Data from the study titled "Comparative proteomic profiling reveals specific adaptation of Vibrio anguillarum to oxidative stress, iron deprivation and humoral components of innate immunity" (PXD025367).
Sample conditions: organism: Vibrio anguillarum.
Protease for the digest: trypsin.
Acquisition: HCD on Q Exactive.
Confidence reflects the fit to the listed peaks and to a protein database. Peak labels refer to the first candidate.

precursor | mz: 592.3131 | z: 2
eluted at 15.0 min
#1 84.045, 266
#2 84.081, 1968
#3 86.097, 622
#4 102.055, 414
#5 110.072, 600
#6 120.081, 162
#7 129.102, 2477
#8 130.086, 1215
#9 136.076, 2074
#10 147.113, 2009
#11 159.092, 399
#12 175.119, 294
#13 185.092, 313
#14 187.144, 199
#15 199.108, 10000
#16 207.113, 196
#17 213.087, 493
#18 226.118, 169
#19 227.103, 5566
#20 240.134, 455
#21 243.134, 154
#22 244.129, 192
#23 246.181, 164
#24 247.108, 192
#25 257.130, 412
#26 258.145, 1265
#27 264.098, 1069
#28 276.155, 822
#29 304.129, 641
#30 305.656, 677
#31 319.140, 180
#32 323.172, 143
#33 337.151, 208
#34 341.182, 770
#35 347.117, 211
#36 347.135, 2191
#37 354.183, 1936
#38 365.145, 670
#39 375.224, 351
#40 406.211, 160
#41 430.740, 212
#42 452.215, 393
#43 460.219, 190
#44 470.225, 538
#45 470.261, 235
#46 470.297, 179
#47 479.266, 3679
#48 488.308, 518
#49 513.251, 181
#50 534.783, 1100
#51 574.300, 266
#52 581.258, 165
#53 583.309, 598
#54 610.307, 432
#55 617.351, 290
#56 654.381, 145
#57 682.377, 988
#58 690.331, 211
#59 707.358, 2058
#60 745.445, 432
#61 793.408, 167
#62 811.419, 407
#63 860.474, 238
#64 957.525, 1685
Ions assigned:
Imm-E-H2O	84.05
Imm-K-NH3	84.08
Imm-L/I	86.10
Imm-E	102.06
y1-H2O	129.10
y1-NH3	130.09
y1	147.11
int(PD-CO)	185.09
a2	199.11
int(PD)	213.09
b2	227.10
int(EL)	243.13
int(DK)	244.13
y2-H2O	258.15
y2	276.16
int(PDK)	341.18
y3	375.22
y7^2	430.74
int(EPDK)	470.23
y8-H2O^2	470.26
y4-H2O	470.30
y8^2	479.27
y4	488.31
y9-H2O^2	534.78
parent-H2O^2	583.31
y5	617.35
int(PDKELV)	682.38
y6	745.45
y7	860.47
y8	957.53
Candidate: PEPDKELVEK (99%)
Molecular formula: C52H86N12O19
Explained intensity: 69%
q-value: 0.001
Precursor neutral mass: 1182.612 Da
Termini: one end was not made by the enzyme
Order not shown by the fragments: P1-E2